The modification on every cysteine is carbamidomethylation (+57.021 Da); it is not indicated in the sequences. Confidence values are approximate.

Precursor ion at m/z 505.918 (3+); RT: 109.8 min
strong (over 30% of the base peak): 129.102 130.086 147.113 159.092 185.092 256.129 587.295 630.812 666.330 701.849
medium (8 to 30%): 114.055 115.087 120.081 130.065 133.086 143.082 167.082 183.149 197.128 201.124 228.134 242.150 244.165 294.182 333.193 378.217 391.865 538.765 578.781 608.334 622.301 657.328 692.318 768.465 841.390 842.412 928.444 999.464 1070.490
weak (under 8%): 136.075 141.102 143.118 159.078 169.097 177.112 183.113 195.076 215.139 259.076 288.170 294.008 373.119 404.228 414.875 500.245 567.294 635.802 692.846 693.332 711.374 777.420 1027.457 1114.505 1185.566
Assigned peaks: y10++ (630.81); y12++ (701.85); y9++ (587.30); b2+ (185.09); y11++ (666.33); y1+ (147.11); imm. W (159.09); y1-H2O+ (129.10); y1-NH3+ (130.09); b3+ (256.13); b1+ (114.06); y2+ (333.19); internal-AA (143.08); internal-AA-CO (115.09); y9-NH3++ (578.78); a3+ (228.13); b2-H2O+ (167.08); y11-H2O++ (657.33); y5+ (692.32); y10-NH3++ (622.30); y8++ (538.77); y12-NH3++ (693.33); y3+ (404.23); precursor-NH3+++ (500.25); internal-AS (159.08); y12-H2O++ (692.85)
Proposed peptide: [+42.0106]-AAASPLRDCQAWK - 99%
Chemical formula: C65H102N20O20S
Theoretical neutral mass: 1514.7300 Da
Protein: Tetratricopeptide repeat protein 38 (TTC38, Q5R3I4)
Observed mass: 1514.732 Da

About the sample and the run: This one is from Homo sapiens. Digested with trypsin. Precursors were fragmented using HCD.